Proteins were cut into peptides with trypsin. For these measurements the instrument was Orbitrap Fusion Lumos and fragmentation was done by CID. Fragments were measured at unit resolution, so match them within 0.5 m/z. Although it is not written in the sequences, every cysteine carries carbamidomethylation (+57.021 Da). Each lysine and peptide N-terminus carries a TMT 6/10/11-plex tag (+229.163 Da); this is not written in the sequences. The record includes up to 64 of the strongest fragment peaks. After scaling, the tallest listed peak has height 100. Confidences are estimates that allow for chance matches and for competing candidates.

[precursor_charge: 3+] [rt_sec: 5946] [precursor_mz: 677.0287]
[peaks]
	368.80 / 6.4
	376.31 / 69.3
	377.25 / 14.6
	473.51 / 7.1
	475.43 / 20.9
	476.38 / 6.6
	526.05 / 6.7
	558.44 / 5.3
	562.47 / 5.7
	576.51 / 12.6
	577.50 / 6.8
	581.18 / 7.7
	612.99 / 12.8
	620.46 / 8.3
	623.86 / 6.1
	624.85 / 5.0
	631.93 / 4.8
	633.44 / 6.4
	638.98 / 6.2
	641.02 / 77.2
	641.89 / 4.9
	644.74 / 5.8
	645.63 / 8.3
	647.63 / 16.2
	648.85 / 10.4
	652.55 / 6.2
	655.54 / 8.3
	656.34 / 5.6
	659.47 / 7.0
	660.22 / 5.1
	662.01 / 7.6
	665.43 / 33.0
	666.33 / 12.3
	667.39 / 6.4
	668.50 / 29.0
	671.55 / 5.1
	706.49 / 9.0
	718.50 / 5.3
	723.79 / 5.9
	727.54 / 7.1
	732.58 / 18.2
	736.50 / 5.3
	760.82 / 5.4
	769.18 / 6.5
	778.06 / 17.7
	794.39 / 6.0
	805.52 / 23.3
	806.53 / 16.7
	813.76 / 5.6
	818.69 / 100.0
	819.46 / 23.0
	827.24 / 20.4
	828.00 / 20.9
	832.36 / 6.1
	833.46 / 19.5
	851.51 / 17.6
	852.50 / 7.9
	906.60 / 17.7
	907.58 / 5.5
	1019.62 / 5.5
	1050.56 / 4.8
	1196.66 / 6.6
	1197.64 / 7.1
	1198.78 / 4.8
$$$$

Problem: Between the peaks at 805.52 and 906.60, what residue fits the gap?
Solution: Observed difference: 101.08. Matching residue: threonine (T). Residue mass: 101.05.

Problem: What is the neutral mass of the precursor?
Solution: (m/z − 1.00728) × 3 = 2028.064 Da.

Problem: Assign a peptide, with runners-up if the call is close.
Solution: ESFLVTGSQDCTVK - 0.99

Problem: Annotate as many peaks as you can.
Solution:
mz,ion
376.31,y(1) +K
475.43,y(2) +V
576.51,y(3) +T
736.50,y(4) +C
368.80,y(4)²⁺
851.51,y(5) +D
562.47,y(8)²⁺ +GSQ
612.99,y(9)²⁺ +T
706.49,b(4)
805.52,b(5) +V
906.60,b(6) +T
1050.56,b(8) +GS
526.05,b(8)²⁺
647.63,b(10)²⁺ +QD
727.54,b(11)²⁺ +C
778.06,b(12)²⁺ +T
558.44,y(3)-H2O
833.46,y(5)-H2O
818.69,b(13)-H2O²⁺
827.24,y(13)-H2O²⁺ or b(13)²⁺
377.25,y(1)+i
476.38,y(2)+i
852.50,y(5)+i
907.58,b(6)+i

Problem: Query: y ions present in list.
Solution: y1, y2, y3, y4, y5, y8 and y9.

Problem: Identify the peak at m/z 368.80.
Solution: m/z 368.80: y(4)²⁺, the last 4 residues (CTVK), charge 2+.